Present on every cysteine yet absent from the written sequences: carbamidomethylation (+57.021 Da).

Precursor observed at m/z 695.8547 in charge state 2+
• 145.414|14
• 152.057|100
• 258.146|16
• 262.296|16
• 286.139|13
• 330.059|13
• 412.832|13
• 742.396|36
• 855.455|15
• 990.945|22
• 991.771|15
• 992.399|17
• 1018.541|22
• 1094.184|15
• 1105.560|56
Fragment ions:
mz,ion
742.396,y5
1018.541,y7 +YL
1105.560,y8 +S
286.139,b3 +DGL
258.146,a3
Peptide: DGLSYLLQYYR
Est. probability: 0.90
Modifications: none
Calculated mass: 1389.6929 Da
Precursor mass error: +1.4 ppm
Cleavages seen: 3 of 10
Protein match: RTP1_C1 domain-containing protein (ekl-6, Q22528)
Position in protein: 250-260
Protein's organism: Caenorhabditis elegans
Observed mass: 1389.695 Da
Order not shown by the fragments: D1-L3, Y5-L6, L7-R11

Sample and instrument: Organism(s): Caenorhabditis elegans. Experimental condition: material: whole worm lysate, RNA bait pulldown; time: gravid adult; medium: NGM plates with E. coli HB101. Peptides were generated by digestion with trypsin. Source instrument: Q Exactive. Note that fragments of known charge are reported as if singly charged.